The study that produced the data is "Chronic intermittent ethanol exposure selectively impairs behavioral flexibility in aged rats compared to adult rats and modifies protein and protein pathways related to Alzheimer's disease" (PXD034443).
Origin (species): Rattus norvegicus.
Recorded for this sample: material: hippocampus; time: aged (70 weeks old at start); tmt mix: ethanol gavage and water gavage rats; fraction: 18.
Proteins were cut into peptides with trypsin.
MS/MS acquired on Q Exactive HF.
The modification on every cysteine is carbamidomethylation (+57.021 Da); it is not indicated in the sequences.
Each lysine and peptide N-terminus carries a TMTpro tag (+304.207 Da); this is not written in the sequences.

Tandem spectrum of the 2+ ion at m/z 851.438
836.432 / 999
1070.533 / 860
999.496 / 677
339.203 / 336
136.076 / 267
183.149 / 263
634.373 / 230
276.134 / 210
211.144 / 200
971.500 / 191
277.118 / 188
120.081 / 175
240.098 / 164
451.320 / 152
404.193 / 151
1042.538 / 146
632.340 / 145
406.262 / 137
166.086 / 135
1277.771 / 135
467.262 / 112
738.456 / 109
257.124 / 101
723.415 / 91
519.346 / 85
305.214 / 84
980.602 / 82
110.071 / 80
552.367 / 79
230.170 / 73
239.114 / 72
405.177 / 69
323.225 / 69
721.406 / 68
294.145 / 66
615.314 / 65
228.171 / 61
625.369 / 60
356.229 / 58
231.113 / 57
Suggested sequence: TLDSDYAPLQQF [very high, 99%]
Modified residues: only the fixed ones
Formula: C71[13C]7H117N15[15N]2O25
Matched intensity: 82%
Bonds covered: 9 of 11
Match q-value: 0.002
Organism: Rattus norvegicus
Neutral mass: 1700.861 Da
Specificity: one end was not made by the enzyme
Order taken from the database: P8-Q10
Peak annotations: imm. F (120.081) | imm. Y (136.076) | y1 (166.086) | int. PL-CO (183.149) | int. PL (211.144) | int. QQ (257.124) | y2-H2O (276.134) | y2-NH3 (277.118) | y2 (294.145) | whole tag (305.214) | int. PLQ (339.203) | y3-H2O (404.193) | y3-NH3 (405.177) | b1 (406.262) | int. PLQQ (467.262) | b2 (519.346) | y5-NH3 (615.314) | y5 (632.340) | b3 (634.373) | b4 (721.406) | b5 (836.432) | a6 (971.500) | b6 (999.496) | a7 (1042.538) | b7 (1070.533)